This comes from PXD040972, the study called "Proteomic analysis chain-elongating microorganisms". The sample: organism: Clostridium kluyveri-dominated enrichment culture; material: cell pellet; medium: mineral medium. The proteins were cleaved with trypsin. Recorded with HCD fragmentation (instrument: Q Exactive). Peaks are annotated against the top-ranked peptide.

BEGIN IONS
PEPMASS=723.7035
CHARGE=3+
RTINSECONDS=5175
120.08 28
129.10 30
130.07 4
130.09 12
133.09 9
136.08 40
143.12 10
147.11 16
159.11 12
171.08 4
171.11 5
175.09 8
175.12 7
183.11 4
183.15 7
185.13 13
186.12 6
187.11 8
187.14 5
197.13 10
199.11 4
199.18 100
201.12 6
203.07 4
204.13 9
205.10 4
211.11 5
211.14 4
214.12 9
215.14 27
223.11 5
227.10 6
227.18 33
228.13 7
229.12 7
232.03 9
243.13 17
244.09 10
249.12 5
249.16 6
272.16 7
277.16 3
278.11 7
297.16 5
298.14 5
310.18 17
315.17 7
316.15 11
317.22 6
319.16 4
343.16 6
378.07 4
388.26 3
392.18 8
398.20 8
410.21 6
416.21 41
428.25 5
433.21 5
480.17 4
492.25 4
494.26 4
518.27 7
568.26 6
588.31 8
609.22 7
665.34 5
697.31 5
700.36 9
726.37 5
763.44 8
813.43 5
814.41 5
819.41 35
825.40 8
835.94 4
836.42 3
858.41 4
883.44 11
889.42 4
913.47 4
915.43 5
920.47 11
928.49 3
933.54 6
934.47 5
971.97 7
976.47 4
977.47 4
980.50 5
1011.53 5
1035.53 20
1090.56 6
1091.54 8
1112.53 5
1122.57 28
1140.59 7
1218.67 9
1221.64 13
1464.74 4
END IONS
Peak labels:
* 147.11 = y1 +K
* 310.18 = y2 +Y
* 568.26 = y4 +EE
* 697.31 = y5 +E
* 825.40 = y6 +K
* 1035.53 = y8 +PI
* 518.27 = y8++
* 1122.57 = y9 +S
* 1221.64 = y10 +V
* 1464.74 = y12 +NE
* 915.43 = y15++ +DSY
* 971.97 = y16++ +I
* 227.18 = b2 +LI
* 819.41 = b7
* 129.10 = y1-H2O
* 130.09 = y1-NH3
* 211.11 = y3-H2O++
* 920.47 = y7-H2O
* 199.18 = a2
* 298.14 = internal-IDS-H2O
* 316.15 = internal-IDS
* 343.16 = internal-NEV
* 480.17 = internal-DSYN
* 726.37 = internal-PIKEEE
* 136.08 = immonium Y
Top hit: LIIDSYNEVSPIKEEEYK
Confidence: secure
Mods: none; Chemical formula: C98H153N21O34; Monoisotopic mass: 2168.0889 Da; Intensity explained: 44%; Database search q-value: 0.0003; Residues whose order the peaks leave open: D4-Y6, P11-I12